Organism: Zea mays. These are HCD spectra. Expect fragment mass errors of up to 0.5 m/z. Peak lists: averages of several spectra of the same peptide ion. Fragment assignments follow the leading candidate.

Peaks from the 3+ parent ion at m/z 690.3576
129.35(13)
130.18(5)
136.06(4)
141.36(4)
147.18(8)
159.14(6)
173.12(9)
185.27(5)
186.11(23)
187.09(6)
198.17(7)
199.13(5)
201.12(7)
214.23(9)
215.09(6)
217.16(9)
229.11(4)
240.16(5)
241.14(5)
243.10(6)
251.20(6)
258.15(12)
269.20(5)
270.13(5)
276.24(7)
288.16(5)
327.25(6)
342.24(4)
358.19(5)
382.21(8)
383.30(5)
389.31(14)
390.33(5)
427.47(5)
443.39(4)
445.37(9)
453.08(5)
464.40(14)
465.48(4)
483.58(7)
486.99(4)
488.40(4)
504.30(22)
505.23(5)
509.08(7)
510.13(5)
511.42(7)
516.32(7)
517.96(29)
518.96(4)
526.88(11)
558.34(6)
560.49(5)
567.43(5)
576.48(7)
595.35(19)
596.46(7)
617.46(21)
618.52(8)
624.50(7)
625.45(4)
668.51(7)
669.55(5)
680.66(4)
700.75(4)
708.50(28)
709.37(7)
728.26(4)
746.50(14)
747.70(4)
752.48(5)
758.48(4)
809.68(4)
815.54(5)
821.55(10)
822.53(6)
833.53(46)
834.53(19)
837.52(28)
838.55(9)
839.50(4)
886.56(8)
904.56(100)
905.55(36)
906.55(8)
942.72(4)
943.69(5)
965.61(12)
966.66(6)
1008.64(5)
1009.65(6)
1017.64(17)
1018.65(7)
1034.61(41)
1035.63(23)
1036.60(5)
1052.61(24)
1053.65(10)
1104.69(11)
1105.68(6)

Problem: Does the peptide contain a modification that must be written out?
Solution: No, none.

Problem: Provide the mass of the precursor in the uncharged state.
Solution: 2068.051 Da; that is (m/z − 1.00728) times 3.

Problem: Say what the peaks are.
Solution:
- y8, 904.56
- y7, 833.53
- b9-H2O, 1034.61
- y8 M+1, 905.55
- b9-H2O^2+, 517.96
- b7, 837.52
- b6, 708.50
- b9, 1052.61
- b9-H2O M+1, 1035.63
- y4, 504.30
- y5, 617.46
- y7 M+1, 834.53
- b5, 595.35
- y9, 1017.64
- y3, 389.31
- b4, 464.40
- y6, 746.50
- b8, 965.61
- y2-H2O, 258.15
- b9^2+, 526.88
- y10, 1104.69
- b9 M+1, 1053.65
- b2, 214.23
- b7 M+1, 838.55
- y1, 147.18
- y5 M+1, 618.52
- y8-H2O, 886.56
- b5 M+1, 596.46
- b6 M+1, 709.37
- y9 M+1, 1018.65
- y2, 276.24
- b8 M+1, 966.66
- b3, 327.25
- y10 M+1, 1105.68
- y4 M+1, 505.23
- y7-H2O, 815.54
- y3 M+1, 390.33
- b4 M+1, 465.48

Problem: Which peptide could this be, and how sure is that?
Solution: NVLHMLEQSIASEIDLEK - 99%

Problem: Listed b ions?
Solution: b2, b3, b4, b5, b6, b7, b8 and b9.

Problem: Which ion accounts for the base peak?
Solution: For m/z 904.56, the assignment is y8: the last 8 residues (ASEIDLEK), charge 1+.